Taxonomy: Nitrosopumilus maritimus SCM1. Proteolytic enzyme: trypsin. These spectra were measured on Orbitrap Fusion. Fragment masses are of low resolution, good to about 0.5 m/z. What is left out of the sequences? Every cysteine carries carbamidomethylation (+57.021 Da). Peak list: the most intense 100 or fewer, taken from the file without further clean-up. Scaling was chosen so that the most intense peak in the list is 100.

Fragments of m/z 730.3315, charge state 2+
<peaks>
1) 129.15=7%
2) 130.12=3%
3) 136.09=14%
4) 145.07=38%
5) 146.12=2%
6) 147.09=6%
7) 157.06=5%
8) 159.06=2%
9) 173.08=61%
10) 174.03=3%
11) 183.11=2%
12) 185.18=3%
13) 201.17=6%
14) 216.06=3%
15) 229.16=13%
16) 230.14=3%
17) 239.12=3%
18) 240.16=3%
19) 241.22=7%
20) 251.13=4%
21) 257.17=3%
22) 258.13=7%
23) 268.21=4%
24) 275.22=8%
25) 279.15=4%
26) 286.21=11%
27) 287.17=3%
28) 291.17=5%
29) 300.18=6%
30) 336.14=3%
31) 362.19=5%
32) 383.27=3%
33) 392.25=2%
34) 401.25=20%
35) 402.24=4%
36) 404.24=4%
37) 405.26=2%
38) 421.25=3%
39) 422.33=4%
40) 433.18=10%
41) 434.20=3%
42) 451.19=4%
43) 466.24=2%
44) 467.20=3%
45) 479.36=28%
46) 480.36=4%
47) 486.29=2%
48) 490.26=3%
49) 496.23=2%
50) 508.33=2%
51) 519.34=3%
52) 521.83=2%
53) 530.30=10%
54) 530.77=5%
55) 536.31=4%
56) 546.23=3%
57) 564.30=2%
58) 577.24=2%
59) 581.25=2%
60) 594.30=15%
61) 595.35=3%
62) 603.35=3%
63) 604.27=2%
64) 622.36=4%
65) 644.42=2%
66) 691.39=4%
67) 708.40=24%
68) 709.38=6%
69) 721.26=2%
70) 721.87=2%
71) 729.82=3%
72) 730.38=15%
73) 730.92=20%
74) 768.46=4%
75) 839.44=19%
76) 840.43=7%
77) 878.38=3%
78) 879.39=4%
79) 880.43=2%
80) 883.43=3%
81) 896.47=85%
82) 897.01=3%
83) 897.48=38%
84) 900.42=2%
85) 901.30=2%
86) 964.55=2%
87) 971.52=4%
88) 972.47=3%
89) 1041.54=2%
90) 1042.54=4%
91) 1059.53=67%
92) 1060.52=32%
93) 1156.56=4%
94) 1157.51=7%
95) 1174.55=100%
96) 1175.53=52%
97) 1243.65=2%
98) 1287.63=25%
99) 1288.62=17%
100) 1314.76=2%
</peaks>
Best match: TAIDYGMNDGFQK
Assignment confidence: 0.99
PTMs: none | Chemical formula: C63H94N16O22S | Theoretical neutral mass: 1458.6449 Da | Intensity explained: 72% | Species: Nitrosopumilus maritimus | Measured neutral mass: 1458.648 Da | Order not fixed by the main ion series: T1-A2
Assignments: y(1)-H2O 129.15, imm. Y 136.09, a(2) 145.07, y(1) 147.09, b(2) 173.08, b(3)-H2O 268.21, y(2) 275.22, b(3) 286.21, b(4)-H2O 383.27, b(4) 401.25, b(4) iso1 402.24, y(3) 422.33, y(4) 479.36, y(4) iso1 480.36, y(9)^2 530.30, a(5) 536.31, b(5)-H2O 546.23, b(5) 564.30, y(5) 594.30, y(5) iso1 595.35, b(6)-H2O 603.35, y(6)-NH3 691.39, y(6) 708.40, y(6) iso1 709.38, y(7) 839.44, y(7) iso1 840.43, y(8)-H2O 878.38, y(8)-NH3 879.39, y(8)-NH3 iso1 880.43, y(8) 896.47, y(9)-H2O 1041.54, y(9)-NH3 1042.54, y(9) 1059.53, y(9) iso1 1060.52, y(10)-H2O 1156.56, y(10) 1174.55, y(10) iso1 1175.53, y(11) 1287.63, y(11) iso1 1288.62